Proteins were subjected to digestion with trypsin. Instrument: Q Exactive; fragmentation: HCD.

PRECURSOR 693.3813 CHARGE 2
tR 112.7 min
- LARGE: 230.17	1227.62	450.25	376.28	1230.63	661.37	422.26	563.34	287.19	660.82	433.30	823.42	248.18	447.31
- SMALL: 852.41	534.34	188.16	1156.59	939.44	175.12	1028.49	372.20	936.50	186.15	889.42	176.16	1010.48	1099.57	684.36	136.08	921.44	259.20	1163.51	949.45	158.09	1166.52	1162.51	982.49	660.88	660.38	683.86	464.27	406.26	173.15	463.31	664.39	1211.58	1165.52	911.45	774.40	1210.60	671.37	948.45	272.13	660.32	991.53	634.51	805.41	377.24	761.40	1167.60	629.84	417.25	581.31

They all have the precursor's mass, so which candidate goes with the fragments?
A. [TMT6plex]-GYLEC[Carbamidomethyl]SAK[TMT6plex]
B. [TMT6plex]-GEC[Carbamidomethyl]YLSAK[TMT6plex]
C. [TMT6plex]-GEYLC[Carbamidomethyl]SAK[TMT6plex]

Select A ([TMT6plex]-GYLEC[Carbamidomethyl]SAK[TMT6plex]).

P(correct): 0.99
Peak labels: 230.17 = intact tag, 450.25 = b2, 376.28 = y1, 422.26 = a2, 563.34 = b3, 287.19 = b1, 823.42 = y5, 447.31 = y2, 852.41 = b5, 534.34 = y3, 939.44 = b6, 936.50 = y6, 1010.48 = b7, 1099.57 = y7, 136.08 = immonium Y, 921.44 = b6-H2O, 259.20 = a1, 982.49 = a7, 911.45 = a6, 805.41 = y5-H2O